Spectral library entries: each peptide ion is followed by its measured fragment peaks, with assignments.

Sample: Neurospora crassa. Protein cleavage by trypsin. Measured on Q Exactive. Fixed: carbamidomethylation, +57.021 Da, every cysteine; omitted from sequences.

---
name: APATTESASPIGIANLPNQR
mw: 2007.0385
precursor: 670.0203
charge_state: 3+
data:
  101.071: 8  # immonium Q
  110.072: 9
  115.087: 5
  120.081: 13
  129.102: 23
  130.087: 7
  136.076: 22
  141.102: 8  # a2
  143.118: 14  # int IG-CO
  147.113: 8
  158.092: 5  # y1-NH3
  169.098: 9  # b2
  171.113: 12  # int IG
  175.119: 25  # y1
  183.149: 20  # int PI-CO
  186.087: 11  # int AN
  187.144: 36
  197.129: 6
  199.107: 11
  200.139: 6
  211.144: 7  # int PI
  212.103: 6  # int PN
  215.139: 16
  227.102: 9
  240.134: 5  # b3
  244.166: 28
  252.135: 6  # int PAT-H2O
  257.640: 5  # y4++
  268.165: 12  # int PIG
  270.145: 7  # int PAT
  286.150: 6  # y2-NH3
  340.161: 6  # int PNQ
  387.133: 5
  399.686: 6
  400.190: 7  # y3-NH3
  417.221: 8  # y3
  448.211: 5
  497.247: 18  # y4-NH3
  514.273: 100  # y4
  558.222: 5
  564.289: 17
  571.271: 6  # b6
  622.286: 5
  627.358: 20  # y5
  640.298: 6  # b7-H2O
  724.378: 9  # y6-NH3
  729.342: 5  # b8
  741.399: 54  # y6
  771.332: 13
  780.345: 9
  795.412: 9  # y7-NH3
  798.361: 30  # b9-H2O
  812.436: 43  # y7
  816.372: 19  # b9
  884.419: 7
  901.479: 10
  925.525: 6  # y8
  965.516: 6  # y9-NH3
  982.543: 25  # y9
  1030.519: 8
  1065.521: 7  # b12-H2O
  1083.531: 15  # b12
  1095.539: 5
  1127.577: 7
Confidence in the match: firm, 99%

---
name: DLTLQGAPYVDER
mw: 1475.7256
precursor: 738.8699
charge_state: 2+
data:
  101.071: 15  # immonium Q
  110.072: 11
  120.081: 18
  129.102: 42
  130.086: 11
  131.118: 9
  136.076: 93  # immonium Y
  141.102: 7
  143.118: 7
  147.113: 12
  158.092: 9  # y1-NH3
  159.076: 7
  169.134: 8
  171.113: 7
  175.119: 49  # y1
  186.088: 8  # int QG
  186.124: 8
  187.144: 35  # int LT-CO
  197.128: 9  # int LT-H2O
  201.123: 84  # a2
  215.139: 26  # int LT
  225.124: 6
  229.118: 54  # b2
  233.128: 6  # int PY-CO
  237.123: 9
  242.149: 18  # int LQ
  244.092: 6
  249.160: 6
  257.124: 8  # int QGA
  261.123: 9  # int PY
  284.161: 16
  286.149: 11  # y2-H2O
  294.144: 8
  299.171: 7  # int LQG
  304.130: 7
  304.161: 100  # y2
  312.155: 90  # b3-H2O
  321.120: 8
  330.165: 56  # b3
  348.189: 7
  397.244: 7
  419.181: 10
  425.239: 15  # b4-H2O
  450.244: 6
  475.217: 7  # int PYVD
  508.743: 8  # y9-H2O++
  579.253: 7
  598.293: 9
  665.335: 17
  725.855: 9
  761.357: 13
  778.371: 82  # y6
  794.379: 17
  849.410: 15  # y7
  876.399: 7
  906.430: 99  # y8
  941.452: 26
  1016.473: 8  # y9-H2O
  1017.465: 31  # y9-NH3
  1030.455: 7
  1034.489: 41  # y9
  1056.477: 19
  1147.567: 14  # y10
  1157.510: 13
Confidence in the match: firm, 99%

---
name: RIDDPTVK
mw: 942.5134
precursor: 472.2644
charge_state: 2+
data:
  112.088: 3  # immonium R-NH3
  127.828: 1
  129.102: 27  # y1-H2O
  130.086: 25  # y1-NH3
  147.113: 22  # y1
  153.102: 1
  171.113: 1  # int PT-CO
  175.119: 2
  181.097: 8  # int PT-H2O
  183.149: 2
  184.703: 1
  199.109: 4  # int PT
  225.171: 2
  228.170: 2  # y2-H2O
  246.181: 17  # y2
  280.166: 7
  287.218: 2
  326.675: 6
  347.227: 2  # y3
  357.213: 4
  362.210: 1
  368.190: 4  # b3-NH3
  385.219: 20  # b3
  402.244: 5
  403.233: 1
  411.232: 2
  416.751: 1
  417.301: 1
  426.271: 6  # y4-H2O
  428.262: 13
  444.281: 20  # y4
  461.450: 1
  482.234: 2  # b4-H2O
  483.220: 15  # b4-NH3
  500.246: 100  # b4
  547.628: 1
  597.297: 3  # b5
  620.294: 1
  632.861: 1
  654.318: 8
  670.346: 4
  680.332: 11  # b6-H2O
  698.346: 14  # b6
  769.417: 7  # a7
  797.413: 2  # b7
Confidence in the match: firm, 99%